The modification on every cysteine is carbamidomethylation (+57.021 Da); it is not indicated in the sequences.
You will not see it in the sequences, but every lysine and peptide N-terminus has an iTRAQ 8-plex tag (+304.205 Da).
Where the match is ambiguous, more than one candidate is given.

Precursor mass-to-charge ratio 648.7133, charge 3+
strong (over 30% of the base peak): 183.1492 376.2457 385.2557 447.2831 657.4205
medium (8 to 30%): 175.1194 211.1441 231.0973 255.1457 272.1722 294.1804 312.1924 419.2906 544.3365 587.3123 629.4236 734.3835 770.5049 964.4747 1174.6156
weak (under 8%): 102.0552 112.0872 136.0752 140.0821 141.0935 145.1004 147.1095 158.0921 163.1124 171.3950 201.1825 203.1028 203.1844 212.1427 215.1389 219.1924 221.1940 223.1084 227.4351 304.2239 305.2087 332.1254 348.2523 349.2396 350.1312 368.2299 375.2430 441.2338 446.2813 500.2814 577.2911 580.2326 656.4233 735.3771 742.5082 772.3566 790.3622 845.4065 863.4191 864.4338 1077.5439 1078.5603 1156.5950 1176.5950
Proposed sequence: AAPILPITEFSDIPR, strong, 90%
PTMs: only the fixed ones | Theoretical neutral mass: 1943.1035 Da | Precursor mass error: +7.5 ppm | Matched intensity: 87% | Bonds covered: 14 of 14 | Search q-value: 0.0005 | Source protein: Thymopoietin (TMPO, A0A8C2NEK8) | Position in protein: 385-399
Interpreted peaks: 447.2831 -> b2, 657.4205 -> b4, 183.1492 -> int PI-CO, 376.2457 -> b1, 385.2557 -> y3, 770.5049 -> b5, 964.4747 -> y8, 272.1722 -> y2, 255.1457 -> y2-NH3, 629.4236 -> a4, 734.3835 -> y6, 211.1441 -> int PI, 175.1194 -> y1, 1174.6156 -> y10, 544.3365 -> b3, 419.2906 -> a2, 294.1804 -> int PIT-H2O, 231.0973 -> int TE, 587.3123 -> y5, 312.1924 -> int PIT, 863.4191 -> y7, 1077.5439 -> y9, 742.5082 -> a5, 203.1028 -> int TE-CO, 158.0921 -> y1-NH3, 441.2338 -> int PITE, 500.2814 -> y4, 350.1312 -> int FSD, 348.2523 -> a1, 332.1254 -> int FSD-H2O, 102.0552 -> immonium E, 112.0872 -> immonium R-NH3, 1156.5950 -> y10-H2O, 845.4065 -> y7-H2O, 215.1389 -> int IT, 368.2299 -> y3-NH3

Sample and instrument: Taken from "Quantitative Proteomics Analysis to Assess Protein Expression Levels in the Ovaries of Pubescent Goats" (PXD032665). Source organism: Capra hircus. Conditions of this sample: strain: Anhui white goat; material: ovary; itraq mix: prepubertal and pubertal ovaries. Proteolysis: trypsin. Measured on Q Exactive HF.